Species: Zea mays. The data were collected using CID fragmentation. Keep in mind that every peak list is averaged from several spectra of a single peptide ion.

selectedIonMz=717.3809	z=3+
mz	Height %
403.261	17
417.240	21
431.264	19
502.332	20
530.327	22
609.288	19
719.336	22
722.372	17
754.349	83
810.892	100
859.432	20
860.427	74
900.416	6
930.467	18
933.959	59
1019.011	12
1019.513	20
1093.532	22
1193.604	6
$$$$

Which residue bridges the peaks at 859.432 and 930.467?
Difference 71.035, in line with alanine (A) (residue mass 71.037).

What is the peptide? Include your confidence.
LGIFVIADEVYAHLTFGER
Estimated probability: 99%

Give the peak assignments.
y14++: 810.892
y13++: 754.349
y15++: 860.427
y16++: 933.959
y9+: 1093.532
b5+: 530.327
int(GIFV): 417.240
y7+: 859.432
y18++ isotope: 1019.513
a5+: 502.332
y5+: 609.288
b4+: 431.264
y8+: 930.467
a4+: 403.261
y6+: 722.372
y18++: 1019.011

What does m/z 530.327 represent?
The peak at m/z 530.327 is assigned to b5+, which represents the first 5 residues (LGIFV), charge 1+.

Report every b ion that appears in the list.
b4 and b5.

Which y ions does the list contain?
y5, y6, y7, y8, y9, y13, y14, y15, y16 and y18.